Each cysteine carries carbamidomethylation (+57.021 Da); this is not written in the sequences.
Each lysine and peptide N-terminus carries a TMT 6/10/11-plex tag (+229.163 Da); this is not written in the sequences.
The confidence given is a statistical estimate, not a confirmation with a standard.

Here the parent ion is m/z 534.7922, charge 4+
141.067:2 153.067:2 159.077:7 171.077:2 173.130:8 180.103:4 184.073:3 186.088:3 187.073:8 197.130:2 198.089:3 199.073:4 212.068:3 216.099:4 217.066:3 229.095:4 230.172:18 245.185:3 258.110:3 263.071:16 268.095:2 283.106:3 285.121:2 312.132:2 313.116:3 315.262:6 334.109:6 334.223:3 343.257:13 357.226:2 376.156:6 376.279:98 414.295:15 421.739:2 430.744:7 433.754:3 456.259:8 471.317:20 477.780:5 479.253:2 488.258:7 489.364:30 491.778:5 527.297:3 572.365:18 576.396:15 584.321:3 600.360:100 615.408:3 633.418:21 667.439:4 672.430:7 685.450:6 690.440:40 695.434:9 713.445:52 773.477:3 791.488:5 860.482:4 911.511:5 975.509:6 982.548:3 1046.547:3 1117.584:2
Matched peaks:
- y1+ +K, 376.279
- y2+ +I, 489.364
- y2++, 245.185
- y3+ +S, 576.396
- y4+ +G, 633.418
- y5+ +G, 690.440
- y6+ +T, 791.488
- b1+ +I, 343.257
- b2+ +A, 414.295
- b3+ +G, 471.317
- b4+ +E, 600.360
- b5+ +L, 713.445
- b6+ +M(+15.99), 860.482
- b7+ +D, 975.509
- b8+ +A, 1046.547
- b9+ +A, 1117.584
- y4-H2O+, 615.408
- y5-H2O+, 672.430
- y6-H2O+, 773.477
- b5-H2O+, 695.434
- b7-CH4SO+, 911.511
- b8-CH4SO+, 982.548
- a1+, 315.262
- a4+, 572.365
- a5+, 685.450
- TG-H2O internal, 141.067
- TG internal, 159.077
- AN internal, 186.088
- GE internal, 187.073
- NT-H2O internal, 198.089
- NT internal, 216.099
- NN internal, 229.095
- AGE internal, 258.110
- M(+15.99)D internal, 263.071
- M(+15.99)DA internal, 334.109
- LM(+15.99)D internal, 376.156
- whole tag, 230.172
Candidate peptides:
- IAGELM(+15.99)DAANNTGGSIK (99%)
Mods: oxidation on M6 | Precursor error: +4.6 ppm | Share of listed intensity explained: 85% | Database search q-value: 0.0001 | Taxon: Desulfitobacterium hafniense | Precursor neutral mass: 2135.140 Da | Order not shown by the fragments: none

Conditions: Sample: Desulfitobacterium hafniense DCB-2. Cell pellets sonicated, SDS-solubilised, FASP digestion with Lys-C/trypsin, TMT10plex labelling, pooled, OFF-Gel fractionation into 12 fractions; nano RP C18 LC on Orbitrap Fusion Lumos, top-speed DDA with HCD. Sample conditions: strain: DCB-2; material: cells; extract: OFF-Gel peptide fraction; fraction: 01. Peptides were generated by digestion with trypsin. Acquisition details: instrument Orbitrap Fusion Lumos, fragmentation HCD.